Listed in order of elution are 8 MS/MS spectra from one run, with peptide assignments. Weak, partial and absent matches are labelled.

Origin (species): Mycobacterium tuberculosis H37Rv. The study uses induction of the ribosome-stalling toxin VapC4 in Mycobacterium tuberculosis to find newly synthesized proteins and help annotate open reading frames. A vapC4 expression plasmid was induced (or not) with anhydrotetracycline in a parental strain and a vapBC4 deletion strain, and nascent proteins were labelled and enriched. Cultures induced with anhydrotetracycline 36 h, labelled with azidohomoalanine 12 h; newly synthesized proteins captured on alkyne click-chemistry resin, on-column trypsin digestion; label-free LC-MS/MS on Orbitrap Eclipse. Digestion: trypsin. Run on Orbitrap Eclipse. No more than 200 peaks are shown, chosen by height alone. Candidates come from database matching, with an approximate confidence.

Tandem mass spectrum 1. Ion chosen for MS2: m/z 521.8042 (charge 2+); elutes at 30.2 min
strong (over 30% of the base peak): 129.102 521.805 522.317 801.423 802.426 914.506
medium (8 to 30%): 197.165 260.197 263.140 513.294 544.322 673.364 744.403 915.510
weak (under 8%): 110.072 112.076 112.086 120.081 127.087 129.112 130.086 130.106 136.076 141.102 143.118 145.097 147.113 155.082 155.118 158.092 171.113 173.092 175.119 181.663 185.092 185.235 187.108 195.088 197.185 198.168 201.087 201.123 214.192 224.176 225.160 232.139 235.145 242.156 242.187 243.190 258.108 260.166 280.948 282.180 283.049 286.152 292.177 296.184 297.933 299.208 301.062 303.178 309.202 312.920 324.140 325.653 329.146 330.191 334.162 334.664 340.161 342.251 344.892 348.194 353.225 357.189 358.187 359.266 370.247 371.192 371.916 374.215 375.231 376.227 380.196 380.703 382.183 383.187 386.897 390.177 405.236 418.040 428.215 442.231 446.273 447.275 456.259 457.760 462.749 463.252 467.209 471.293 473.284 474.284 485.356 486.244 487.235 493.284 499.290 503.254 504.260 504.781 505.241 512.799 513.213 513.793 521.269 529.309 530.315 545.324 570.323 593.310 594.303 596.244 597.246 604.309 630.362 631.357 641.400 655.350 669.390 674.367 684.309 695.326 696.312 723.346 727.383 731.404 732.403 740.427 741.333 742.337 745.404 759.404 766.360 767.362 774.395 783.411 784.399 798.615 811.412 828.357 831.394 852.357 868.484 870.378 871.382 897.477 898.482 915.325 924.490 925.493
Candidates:
1) KLGAEAVAQR [very high]
Bond coverage: 9 of 9
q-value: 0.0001
Measured neutral mass: 1041.594 Da
Assigned peaks: {"175.119": "y1", "303.178": "y2", "374.215": "y3", "473.284": "y4", "544.322": "y5", "673.364": "y6", "744.403": "y7", "801.423": "y8", "914.506": "y9", "457.760": "y9 2+", "242.187": "b2", "299.208": "b3", "370.247": "b4", "499.290": "b5", "570.323": "b6", "669.390": "b7", "740.427": "b8", "868.484": "b9", "158.092": "y1-NH3", "286.152": "y2-NH3", "357.189": "y3-NH3", "456.259": "y4-NH3", "655.350": "y6-H2O", "783.411": "y8-H2O", "784.399": "y8-NH3", "897.477": "y9-NH3", "224.176": "b2-H2O", "225.160": "b2-NH3", "282.180": "b3-NH3", "214.192": "a2", "342.251": "a4", "471.293": "a5", "641.400": "a7", "512.799": "p-H2O 2+", "513.294": "p-NH3 2+", "521.805": "p 2+", "143.118": "LG-CO internal", "171.113": "LG internal", "173.092": "AE-CO internal", "201.087": "AE internal", "258.108": "GAE internal", "329.146": "GAEA internal", "371.192": "LGAE internal", "112.086": "immonium R-NH3", "243.190": "b2 isotope", "474.284": "y4 isotope", "513.793": "p-NH3 2+ isotope", "545.324": "y5 isotope", "674.367": "y6 isotope", "745.404": "y7 isotope", "802.426": "y8 isotope", "898.482": "y9-NH3 isotope", "915.510": "y9 isotope"}

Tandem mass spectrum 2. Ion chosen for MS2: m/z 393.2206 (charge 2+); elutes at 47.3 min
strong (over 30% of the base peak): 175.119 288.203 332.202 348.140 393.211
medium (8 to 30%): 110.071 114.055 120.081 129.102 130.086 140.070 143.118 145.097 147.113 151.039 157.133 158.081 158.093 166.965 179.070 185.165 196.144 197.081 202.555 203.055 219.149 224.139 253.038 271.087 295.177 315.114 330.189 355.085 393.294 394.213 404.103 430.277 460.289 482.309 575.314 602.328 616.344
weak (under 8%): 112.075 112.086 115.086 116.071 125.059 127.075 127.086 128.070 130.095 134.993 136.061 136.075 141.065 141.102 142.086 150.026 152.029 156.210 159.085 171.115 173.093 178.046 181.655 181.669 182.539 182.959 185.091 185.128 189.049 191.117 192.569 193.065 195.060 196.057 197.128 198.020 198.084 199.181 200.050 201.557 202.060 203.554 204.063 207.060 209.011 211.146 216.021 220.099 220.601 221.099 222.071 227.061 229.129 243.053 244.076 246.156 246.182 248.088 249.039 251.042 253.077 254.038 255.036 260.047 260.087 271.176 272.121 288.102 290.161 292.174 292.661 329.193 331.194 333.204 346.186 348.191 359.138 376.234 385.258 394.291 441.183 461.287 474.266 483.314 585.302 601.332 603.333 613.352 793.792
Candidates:
1) TAMPPLR [high]
Bond coverage: 5 of 6
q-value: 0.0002
Measured neutral mass: 784.427 Da
Assigned peaks: {"175.119": "y1", "288.203": "y2", "385.258": "y3", "482.309": "y4", "613.352": "y5", "173.093": "b2", "158.093": "y1-NH3", "271.176": "y2-NH3", "145.097": "a2", "112.086": "immonium R-NH3", "483.314": "y4 isotope"}

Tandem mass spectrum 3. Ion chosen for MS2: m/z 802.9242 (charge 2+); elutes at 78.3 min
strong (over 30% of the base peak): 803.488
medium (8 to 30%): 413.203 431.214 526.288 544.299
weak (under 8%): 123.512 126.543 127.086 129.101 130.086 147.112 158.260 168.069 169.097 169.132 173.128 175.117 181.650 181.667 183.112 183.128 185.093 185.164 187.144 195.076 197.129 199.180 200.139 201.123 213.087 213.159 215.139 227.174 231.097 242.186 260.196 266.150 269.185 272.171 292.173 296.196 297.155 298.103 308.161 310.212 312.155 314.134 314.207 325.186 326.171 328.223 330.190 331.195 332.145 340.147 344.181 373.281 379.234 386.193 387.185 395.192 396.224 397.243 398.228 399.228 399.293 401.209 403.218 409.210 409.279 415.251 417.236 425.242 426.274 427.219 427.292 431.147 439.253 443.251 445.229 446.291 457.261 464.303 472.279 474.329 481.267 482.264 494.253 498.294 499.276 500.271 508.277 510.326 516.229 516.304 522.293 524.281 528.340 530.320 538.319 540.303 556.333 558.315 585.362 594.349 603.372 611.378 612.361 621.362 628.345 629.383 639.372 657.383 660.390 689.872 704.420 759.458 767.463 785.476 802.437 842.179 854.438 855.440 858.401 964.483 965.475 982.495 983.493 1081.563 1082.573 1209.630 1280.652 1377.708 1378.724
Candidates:
1) NLPAQVQPEGAVEPR [high]
Bond coverage: 10 of 14
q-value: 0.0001
Measured neutral mass: 1603.834 Da
Assigned peaks: {"175.117": "y1", "272.171": "y2", "401.209": "y3", "628.345": "y6", "854.438": "y8", "982.495": "y9", "1081.563": "y10", "1209.630": "y11", "1280.652": "y12", "1377.708": "y13", "325.186": "b3", "396.224": "b4", "524.281": "b5", "482.264": "y4-H2O", "964.483": "y9-H2O", "965.475": "y9-NH3", "308.161": "b3-NH3", "200.139": "a2", "855.440": "y8 isotope", "983.493": "y9 isotope", "1082.573": "y10 isotope", "1378.724": "y13 isotope"}

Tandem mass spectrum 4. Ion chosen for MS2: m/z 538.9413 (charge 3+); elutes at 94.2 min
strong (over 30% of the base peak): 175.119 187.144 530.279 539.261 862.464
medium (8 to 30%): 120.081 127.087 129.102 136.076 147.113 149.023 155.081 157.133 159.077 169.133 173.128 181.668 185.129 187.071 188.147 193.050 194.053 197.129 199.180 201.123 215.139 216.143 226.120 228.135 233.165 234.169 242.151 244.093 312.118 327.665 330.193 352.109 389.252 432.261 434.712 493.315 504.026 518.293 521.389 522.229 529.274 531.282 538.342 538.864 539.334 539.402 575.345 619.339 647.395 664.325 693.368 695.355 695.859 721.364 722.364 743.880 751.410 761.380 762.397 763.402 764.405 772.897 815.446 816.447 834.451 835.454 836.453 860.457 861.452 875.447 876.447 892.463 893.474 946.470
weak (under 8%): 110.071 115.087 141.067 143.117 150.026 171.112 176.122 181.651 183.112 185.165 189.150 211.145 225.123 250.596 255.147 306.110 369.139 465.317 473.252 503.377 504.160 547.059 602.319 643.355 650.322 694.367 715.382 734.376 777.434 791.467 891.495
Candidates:
1) AGPGERVDVDTEITR [high]
Bond coverage: 8 of 14
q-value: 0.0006
Measured neutral mass: 1613.802 Da
Assigned peaks: {"175.119": "y1", "389.252": "y3", "518.293": "y4", "619.339": "y5", "734.376": "y6", "602.319": "y10 2+", "695.355": "y12 2+", "743.880": "y13 2+", "226.120": "b3", "650.322": "b7-NH3", "176.122": "y1 isotope", "695.859": "y12 2+ isotope"}

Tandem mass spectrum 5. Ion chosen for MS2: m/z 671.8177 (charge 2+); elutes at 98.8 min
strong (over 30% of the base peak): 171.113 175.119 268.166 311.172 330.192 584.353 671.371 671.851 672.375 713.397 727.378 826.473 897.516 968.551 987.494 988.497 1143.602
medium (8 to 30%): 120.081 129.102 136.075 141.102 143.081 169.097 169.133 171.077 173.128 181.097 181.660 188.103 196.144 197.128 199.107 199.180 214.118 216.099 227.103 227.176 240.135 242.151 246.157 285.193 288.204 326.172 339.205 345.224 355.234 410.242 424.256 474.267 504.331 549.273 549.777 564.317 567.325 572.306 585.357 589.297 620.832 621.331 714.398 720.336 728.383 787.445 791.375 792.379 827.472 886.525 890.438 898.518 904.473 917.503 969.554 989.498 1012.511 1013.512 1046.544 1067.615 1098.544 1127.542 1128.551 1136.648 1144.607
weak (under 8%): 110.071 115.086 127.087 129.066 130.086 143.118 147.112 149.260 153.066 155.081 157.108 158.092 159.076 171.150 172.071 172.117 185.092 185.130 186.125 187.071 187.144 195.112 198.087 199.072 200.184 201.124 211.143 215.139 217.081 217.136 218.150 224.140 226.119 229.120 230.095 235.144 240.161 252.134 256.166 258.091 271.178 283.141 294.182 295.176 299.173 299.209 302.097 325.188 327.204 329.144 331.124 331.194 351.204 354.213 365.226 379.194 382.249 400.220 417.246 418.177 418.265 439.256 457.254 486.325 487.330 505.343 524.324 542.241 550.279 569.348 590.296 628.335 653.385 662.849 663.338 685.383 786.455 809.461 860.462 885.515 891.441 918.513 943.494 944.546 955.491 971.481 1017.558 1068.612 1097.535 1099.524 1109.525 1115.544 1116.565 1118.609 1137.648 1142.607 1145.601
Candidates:
1) NTDGEVYFELR [high]
Bond coverage: 8 of 10
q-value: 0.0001
Measured neutral mass: 1341.621 Da
Assigned peaks: {"175.119": "y1", "288.204": "y2", "417.246": "y3", "564.317": "y4", "727.378": "y5", "955.491": "y7", "1012.511": "y8", "1127.542": "y9", "216.099": "b2", "331.124": "b3", "157.108": "y1-H2O", "158.092": "y1-NH3", "271.178": "y2-NH3", "400.220": "y3-NH3", "1109.525": "y9-H2O", "198.087": "b2-H2O", "199.072": "b2-NH3", "188.103": "a2", "120.081": "immonium F", "136.075": "immonium Y", "728.383": "y5 isotope", "1013.512": "y8 isotope", "1128.551": "y9 isotope"}
Probable second peptide in the scan: LIQPVAMDEGLR (2+), giving b2 227.176, y3 345.224, b3 355.234, y4 474.267, y5 589.297, y6 720.336, y7 791.375, y8 890.438, y9 987.494

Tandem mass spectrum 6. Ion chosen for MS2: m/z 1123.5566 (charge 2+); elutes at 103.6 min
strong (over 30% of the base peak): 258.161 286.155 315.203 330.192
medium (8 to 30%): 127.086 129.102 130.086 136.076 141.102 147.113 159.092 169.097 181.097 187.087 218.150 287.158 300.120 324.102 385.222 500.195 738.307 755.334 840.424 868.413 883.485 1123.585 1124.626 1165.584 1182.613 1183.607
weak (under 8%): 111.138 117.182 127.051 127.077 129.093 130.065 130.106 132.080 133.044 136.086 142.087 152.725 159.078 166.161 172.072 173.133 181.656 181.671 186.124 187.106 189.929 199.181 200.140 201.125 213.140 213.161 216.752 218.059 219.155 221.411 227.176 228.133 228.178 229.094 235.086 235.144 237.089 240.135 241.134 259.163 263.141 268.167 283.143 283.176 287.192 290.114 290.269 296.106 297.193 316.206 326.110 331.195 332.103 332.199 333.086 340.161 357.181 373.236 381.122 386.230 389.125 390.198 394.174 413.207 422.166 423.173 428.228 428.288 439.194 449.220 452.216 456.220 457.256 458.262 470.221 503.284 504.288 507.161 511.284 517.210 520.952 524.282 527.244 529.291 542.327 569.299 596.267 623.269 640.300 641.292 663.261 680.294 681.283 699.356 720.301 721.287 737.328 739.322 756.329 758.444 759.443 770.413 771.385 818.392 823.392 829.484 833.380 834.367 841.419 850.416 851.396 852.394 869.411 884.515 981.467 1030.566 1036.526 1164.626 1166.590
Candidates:
1) VWVYC[+57.0215]GNGKPSDLGGNNLPAK [very high]
Bond coverage: 9 of 20
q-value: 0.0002
Measured neutral mass: 2245.099 Da
Assigned peaks: {"147.113": "y1", "218.150": "y2", "315.203": "y3", "428.288": "y4", "542.327": "y5", "770.413": "y8", "1182.613": "y12", "286.155": "b2", "385.222": "b3", "129.102": "y1-H2O", "130.086": "y1-NH3", "200.140": "y2-H2O", "201.125": "y2-NH3", "297.193": "y3-H2O", "1165.584": "y12-NH3", "258.161": "a2", "141.102": "PA-CO internal", "169.097": "PA internal", "172.072": "GN internal", "186.124": "GK internal", "218.059": "C[+57.0215]G internal", "228.133": "NL internal", "229.094": "NN internal", "235.144": "VY-CO internal", "263.141": "VY internal", "283.176": "GKP internal", "296.106": "YC[+57.0215]-CO internal", "300.120": "PSD internal", "324.102": "YC[+57.0215] internal", "332.103": "C[+57.0215]GN internal", "381.122": "YC[+57.0215]G internal", "389.125": "C[+57.0215]GNG internal", "449.220": "WVY internal", "470.221": "PSDLG internal", "527.244": "PSDLGG internal", "133.044": "immonium C(cam)", "136.076": "immonium Y", "159.092": "immonium W", "130.106": "y1-H2O isotope", "219.155": "y2 isotope", "259.163": "a2 isotope", "287.158": "b2 isotope", "316.206": "y3 isotope", "386.230": "b3 isotope", "1166.590": "y12-NH3 isotope", "1183.607": "y12 isotope"}

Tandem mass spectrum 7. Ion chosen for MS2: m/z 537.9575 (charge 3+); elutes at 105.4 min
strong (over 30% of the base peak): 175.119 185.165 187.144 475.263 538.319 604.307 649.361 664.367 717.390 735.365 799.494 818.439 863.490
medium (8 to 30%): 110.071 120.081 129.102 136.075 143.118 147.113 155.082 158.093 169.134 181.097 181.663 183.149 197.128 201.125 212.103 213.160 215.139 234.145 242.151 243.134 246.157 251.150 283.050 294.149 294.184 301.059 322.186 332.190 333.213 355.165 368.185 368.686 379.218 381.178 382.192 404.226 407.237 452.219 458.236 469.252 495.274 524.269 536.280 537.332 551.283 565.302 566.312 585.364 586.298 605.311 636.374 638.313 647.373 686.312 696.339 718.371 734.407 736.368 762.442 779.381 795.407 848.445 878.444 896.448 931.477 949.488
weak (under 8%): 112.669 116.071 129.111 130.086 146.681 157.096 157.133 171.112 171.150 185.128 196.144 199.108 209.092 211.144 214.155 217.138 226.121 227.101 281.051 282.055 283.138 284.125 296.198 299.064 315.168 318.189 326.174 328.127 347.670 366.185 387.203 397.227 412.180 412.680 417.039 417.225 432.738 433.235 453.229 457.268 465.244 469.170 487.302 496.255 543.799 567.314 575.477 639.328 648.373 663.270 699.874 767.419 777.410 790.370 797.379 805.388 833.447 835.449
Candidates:
1) MLHLAPNTSSNIVSK [very high]
Bond coverage: 10 of 14
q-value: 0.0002
Measured neutral mass: 1610.851 Da
Assigned peaks: {"147.113": "y1", "234.145": "y2", "333.213": "y3", "647.373": "y6", "734.407": "y7", "835.449": "y8", "949.488": "y9", "382.192": "b3", "495.274": "b4", "566.312": "b5", "332.190": "b6 2+", "777.410": "b7", "878.444": "b8", "129.102": "y1-H2O", "130.086": "y1-NH3", "215.139": "y4-NH3 2+", "717.390": "y7-NH3", "818.439": "y8-NH3", "931.477": "y9-H2O", "217.138": "a2", "538.319": "a5", "110.071": "immonium H", "567.314": "b5 isotope", "648.373": "y6 isotope"}

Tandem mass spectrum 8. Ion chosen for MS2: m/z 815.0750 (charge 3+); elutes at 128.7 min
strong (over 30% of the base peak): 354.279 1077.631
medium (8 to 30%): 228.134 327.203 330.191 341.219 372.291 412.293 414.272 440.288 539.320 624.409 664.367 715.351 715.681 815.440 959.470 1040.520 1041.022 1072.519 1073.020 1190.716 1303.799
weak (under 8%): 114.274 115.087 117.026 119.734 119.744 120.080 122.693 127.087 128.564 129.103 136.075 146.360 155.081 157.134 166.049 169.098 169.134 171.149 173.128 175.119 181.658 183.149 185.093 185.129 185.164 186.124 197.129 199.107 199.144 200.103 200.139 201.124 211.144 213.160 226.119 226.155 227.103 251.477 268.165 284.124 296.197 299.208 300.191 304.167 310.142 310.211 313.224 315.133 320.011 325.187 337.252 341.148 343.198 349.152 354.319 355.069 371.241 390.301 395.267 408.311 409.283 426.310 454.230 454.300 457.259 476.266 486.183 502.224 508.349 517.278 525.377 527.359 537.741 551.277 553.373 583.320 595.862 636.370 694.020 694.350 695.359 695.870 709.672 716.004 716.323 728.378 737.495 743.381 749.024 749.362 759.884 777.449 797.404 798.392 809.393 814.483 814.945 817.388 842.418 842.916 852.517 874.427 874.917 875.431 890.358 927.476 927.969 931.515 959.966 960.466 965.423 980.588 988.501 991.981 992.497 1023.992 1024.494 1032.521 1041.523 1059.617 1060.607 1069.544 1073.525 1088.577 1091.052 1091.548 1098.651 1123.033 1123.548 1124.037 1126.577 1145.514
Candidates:
1) VVTPEGINDELRPWM[+15.9949]TMSVPR [low]
2) VVTPEGINDELRPWMTM[+15.9949]SVPR [low]
The fragments leave the site open.
Measured neutral mass: 2442.203 Da
Assigned peaks under the best match: {"175.119": "y1", "371.241": "y3", "186.124": "y3 2+", "695.359": "y11 2+", "759.884": "y12 2+", "817.388": "y13 2+", "874.427": "y14 2+", "959.470": "y16 2+", "1023.992": "y17 2+", "1072.519": "y18 2+", "715.351": "y18 3+", "1123.033": "y19 2+", "199.144": "b2", "300.191": "b3", "842.418": "y14-CH4SO 2+", "927.476": "y16-CH4SO 2+", "1040.520": "y18-CH4SO 2+", "171.149": "a2", "809.393": "p-NH3 3+", "715.681": "y18 3+ isotope", "842.916": "y14-CH4SO 2+ isotope", "959.966": "y16 2+ isotope", "960.466": "y16 2+ 2nd isotope", "1024.494": "y17 2+ isotope", "1041.022": "y18-CH4SO 2+ isotope", "1041.523": "y18-CH4SO 2+ 2nd isotope", "1073.020": "y18 2+ isotope", "1073.525": "y18 2+ 2nd isotope"}
Probable second peptide in the scan: GGIVILPQDLPIPAVK (2+), giving b3 228.134, b4 327.203, y4 414.272, b5 440.288, y5 527.359, b6 553.373, y6 624.409, y7 737.495, y8 852.517, y10 1077.631, y11 1190.716, y12 1303.799